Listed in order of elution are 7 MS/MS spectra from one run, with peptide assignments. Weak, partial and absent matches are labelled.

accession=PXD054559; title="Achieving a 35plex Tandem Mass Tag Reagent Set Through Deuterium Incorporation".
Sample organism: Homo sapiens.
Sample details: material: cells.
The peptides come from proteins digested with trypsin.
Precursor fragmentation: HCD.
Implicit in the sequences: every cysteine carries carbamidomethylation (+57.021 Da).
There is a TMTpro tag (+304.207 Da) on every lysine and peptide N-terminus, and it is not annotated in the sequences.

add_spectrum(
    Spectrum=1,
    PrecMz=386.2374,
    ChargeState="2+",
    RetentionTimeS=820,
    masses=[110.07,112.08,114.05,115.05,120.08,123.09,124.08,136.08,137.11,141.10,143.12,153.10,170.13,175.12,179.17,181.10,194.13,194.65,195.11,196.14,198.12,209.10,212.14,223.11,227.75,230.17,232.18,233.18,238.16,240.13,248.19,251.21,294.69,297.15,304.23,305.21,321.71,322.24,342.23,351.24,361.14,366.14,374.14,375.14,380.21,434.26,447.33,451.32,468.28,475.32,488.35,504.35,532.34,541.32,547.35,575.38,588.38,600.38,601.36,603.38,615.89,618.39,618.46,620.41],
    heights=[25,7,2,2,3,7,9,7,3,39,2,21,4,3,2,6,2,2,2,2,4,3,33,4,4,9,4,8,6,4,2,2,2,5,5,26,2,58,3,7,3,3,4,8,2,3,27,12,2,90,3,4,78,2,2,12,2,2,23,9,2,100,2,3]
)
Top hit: none found

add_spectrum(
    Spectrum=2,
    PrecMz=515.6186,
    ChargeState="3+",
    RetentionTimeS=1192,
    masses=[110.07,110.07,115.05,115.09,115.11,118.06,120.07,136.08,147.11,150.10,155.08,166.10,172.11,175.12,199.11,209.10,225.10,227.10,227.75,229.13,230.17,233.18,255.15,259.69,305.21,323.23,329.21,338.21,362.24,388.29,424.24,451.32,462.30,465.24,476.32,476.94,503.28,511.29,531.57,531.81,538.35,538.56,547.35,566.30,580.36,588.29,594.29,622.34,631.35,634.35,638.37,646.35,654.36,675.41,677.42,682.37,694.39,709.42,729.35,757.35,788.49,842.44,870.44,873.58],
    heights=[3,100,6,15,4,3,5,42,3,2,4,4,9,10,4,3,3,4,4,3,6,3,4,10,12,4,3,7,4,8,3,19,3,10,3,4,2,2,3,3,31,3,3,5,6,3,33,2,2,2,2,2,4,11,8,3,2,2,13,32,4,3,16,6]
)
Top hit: CEYLHSK (fairly high)
Modifications: only the fixed ones | Chemical formula: C56[13C]14H111N13[15N]4O19S | Precursor mass error: +1.7 ppm | Cleavages seen: 6 of 6 | Source protein: RNA polymerase II elongation factor ELL (ELL, P55199)
Assignments: 451.32 is y_1 | 538.35 is y_2 | 675.41 is y_3 | 338.21 is y_3 2+ | 788.49 is y_4 | 465.24 is b_1 | 594.29 is b_2 | 757.35 is b_3 | 870.44 is b_4 | 329.21 is y_3-H2O 2+ | 566.30 is a_2 | 729.35 is a_3 | 842.44 is a_4 | 225.10 is internal HS | 110.07 is immonium H | 136.08 is immonium Y | 305.21 is tag ion

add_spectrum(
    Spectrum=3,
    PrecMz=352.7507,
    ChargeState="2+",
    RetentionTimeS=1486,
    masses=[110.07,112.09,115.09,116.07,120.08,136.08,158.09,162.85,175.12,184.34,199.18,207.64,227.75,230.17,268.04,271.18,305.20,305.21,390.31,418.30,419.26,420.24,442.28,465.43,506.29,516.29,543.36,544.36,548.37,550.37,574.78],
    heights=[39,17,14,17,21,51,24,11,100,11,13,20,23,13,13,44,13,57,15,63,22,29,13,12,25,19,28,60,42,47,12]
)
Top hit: not identified

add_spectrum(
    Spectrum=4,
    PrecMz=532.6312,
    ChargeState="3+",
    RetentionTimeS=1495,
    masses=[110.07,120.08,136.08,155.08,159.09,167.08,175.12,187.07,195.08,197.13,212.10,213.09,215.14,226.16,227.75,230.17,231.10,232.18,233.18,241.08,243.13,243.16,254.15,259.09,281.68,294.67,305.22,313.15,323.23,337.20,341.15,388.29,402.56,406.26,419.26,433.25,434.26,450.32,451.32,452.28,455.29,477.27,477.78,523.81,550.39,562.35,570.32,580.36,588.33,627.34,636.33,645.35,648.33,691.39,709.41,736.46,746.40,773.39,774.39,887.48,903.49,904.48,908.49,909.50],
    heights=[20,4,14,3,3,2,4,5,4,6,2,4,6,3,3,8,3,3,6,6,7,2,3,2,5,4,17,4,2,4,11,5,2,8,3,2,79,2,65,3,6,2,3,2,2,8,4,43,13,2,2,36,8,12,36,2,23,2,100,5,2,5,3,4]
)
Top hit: EPGGEIEEK (high)
Modifications: only the fixed ones | Chemical formula: C57[13C]14H116N12[15N]4O24 | Precursor mass error: +1.1 ppm | Cleavages seen: 7 of 8 | Source protein: Inositol hexakisphosphate and diphosphoinositol-pentakisphosphate kinase 1 (PPIP5K1, Q6PFW1)
Assignments: 451.32 is y_1 | 226.16 is y_1 2+ | 580.36 is y_2 | 709.41 is y_3 | 434.26 is b_1 | 588.33 is b_3 | 645.35 is b_4 | 774.39 is b_5 | 887.48 is b_6 | 562.35 is y_2-H2O | 281.68 is y_2-H2O 2+ | 691.39 is y_3-H2O | 570.32 is b_3-H2O | 627.34 is b_4-H2O | 406.26 is a_1 | 746.40 is a_5 | 155.08 is internal PG | 187.07 is internal GE | 212.10 is internal PGG | 215.14 is internal EI-CO | 231.10 is internal EE-CO | 241.08 is internal EE-H2O | 243.13 is internal EI | 259.09 is internal EE | 341.15 is internal PGGE | 305.22 is tag ion

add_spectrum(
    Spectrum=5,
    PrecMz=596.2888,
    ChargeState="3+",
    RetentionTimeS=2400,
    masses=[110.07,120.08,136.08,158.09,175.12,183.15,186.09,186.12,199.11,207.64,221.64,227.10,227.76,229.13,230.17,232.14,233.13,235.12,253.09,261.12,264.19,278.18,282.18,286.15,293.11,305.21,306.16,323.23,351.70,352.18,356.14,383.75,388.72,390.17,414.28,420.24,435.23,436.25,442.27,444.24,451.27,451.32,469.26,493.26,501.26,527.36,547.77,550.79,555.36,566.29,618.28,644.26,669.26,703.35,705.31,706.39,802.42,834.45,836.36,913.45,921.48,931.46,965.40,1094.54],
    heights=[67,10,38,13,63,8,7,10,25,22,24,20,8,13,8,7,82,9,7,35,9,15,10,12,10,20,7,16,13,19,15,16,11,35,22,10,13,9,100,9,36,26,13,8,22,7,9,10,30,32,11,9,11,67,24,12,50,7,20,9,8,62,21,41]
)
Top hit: no confident match

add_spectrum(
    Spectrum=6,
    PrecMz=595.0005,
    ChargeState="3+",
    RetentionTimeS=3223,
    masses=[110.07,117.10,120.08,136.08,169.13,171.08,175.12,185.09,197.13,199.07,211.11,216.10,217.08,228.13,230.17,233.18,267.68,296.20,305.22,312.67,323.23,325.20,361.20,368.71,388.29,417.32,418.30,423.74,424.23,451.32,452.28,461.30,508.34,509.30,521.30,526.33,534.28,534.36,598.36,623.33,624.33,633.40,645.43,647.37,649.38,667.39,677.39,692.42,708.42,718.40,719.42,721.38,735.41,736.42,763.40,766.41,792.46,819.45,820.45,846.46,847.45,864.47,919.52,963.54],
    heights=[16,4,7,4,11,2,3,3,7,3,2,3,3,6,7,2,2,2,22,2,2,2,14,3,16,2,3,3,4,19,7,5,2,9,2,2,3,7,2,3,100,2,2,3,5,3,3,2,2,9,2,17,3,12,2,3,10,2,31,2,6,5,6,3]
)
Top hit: no peptide assigned

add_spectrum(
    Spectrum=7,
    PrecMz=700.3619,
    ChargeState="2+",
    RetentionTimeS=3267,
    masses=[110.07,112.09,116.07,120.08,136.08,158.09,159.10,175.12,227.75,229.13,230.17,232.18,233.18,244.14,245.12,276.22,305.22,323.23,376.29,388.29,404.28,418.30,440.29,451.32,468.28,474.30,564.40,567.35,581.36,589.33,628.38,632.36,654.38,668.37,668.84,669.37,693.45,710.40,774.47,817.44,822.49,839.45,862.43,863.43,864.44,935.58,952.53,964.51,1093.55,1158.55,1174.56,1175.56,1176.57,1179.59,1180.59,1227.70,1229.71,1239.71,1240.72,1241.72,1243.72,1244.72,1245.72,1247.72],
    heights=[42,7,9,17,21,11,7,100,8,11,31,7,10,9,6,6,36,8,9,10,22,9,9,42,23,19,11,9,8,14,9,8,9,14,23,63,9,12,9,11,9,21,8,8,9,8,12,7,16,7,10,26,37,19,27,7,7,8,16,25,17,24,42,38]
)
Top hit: no peptide assigned